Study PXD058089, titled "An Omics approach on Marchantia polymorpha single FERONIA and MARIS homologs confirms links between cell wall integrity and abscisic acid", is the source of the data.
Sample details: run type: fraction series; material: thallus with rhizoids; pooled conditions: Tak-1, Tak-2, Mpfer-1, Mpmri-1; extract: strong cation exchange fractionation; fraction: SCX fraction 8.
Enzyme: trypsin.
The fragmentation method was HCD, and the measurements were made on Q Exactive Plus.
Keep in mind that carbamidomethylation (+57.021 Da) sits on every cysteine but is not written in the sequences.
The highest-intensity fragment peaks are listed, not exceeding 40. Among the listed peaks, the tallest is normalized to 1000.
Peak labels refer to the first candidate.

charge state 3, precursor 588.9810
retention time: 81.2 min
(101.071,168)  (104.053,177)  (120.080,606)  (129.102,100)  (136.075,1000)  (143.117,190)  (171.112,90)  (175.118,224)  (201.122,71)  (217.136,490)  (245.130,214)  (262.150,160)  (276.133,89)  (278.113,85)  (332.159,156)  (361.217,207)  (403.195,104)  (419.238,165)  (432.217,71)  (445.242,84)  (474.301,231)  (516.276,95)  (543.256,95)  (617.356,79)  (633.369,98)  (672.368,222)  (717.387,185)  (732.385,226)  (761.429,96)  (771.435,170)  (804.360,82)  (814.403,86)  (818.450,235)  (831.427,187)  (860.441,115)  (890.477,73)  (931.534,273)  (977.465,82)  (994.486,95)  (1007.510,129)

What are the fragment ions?
175.118 y1 +R, 262.150 y2 +S, 361.217 y3 +V, 474.301 y4 +L, 717.387 y6 +QD, 831.427 y7 +N, 994.486 y8 +Y, 332.159 b3 +APY, 403.195 b4 +A, 516.276 b5 +I, 672.368 b7 +VG, 771.435 b8 +V, 814.403 y7-NH3, 977.465 y8-NH3, 278.113 int YN, 445.242 int PYAI, 101.071 immonium Q, 136.075 immonium Y

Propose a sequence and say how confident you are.
* APYAIVGVYNQDLVSR [0.99]

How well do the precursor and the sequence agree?
Error +0.3 ppm vs. calculated m/z 588.9808.